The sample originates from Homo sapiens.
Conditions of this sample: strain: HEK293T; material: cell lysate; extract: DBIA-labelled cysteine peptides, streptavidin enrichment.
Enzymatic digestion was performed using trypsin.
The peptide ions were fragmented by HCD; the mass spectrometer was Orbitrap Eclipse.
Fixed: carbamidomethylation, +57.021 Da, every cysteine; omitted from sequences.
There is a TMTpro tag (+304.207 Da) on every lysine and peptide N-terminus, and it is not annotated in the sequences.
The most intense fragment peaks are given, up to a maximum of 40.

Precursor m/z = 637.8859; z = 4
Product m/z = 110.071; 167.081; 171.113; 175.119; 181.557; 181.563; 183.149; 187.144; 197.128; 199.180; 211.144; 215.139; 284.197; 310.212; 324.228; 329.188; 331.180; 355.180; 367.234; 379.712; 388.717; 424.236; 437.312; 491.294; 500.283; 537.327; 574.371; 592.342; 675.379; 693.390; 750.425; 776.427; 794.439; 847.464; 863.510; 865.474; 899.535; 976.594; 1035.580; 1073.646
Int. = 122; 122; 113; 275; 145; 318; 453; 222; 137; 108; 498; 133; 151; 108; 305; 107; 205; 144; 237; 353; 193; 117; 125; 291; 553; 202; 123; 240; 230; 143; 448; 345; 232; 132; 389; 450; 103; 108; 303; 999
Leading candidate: WTTTALGLLTIPIIIHPIDR (99%)
Elemental formula: C114[13C]7H199N27[15N]2O30
Calculated monoisotopic mass: 2547.5113 Da
Precursor error: +1.2 ppm
Matched intensity: 77%
Bonds covered: 12 of 19
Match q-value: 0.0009
Organism: Homo sapiens
Assigned peaks: imm H (110.071), internal LG (171.113), y_1 (175.119), internal IP-CO (183.149), internal LT-CO (187.144), internal LT-H2O (197.128), internal IP (211.144), internal LT (215.139), internal LGL (284.197), internal IPI (324.228), internal IPII (437.312), b_1 (491.294), y_4 (500.283), y_9(2+) (537.327), internal PIIIH (574.371), b_2 (592.342), b_3-H2O (675.379), b_3 (693.390), y_6 (750.425), b_4-H2O (776.427), b_4 (794.439), b_5-H2O (847.464), y_7 (863.510), b_5 (865.474), y_8 (976.594), b_7 (1035.580), y_9 (1073.646)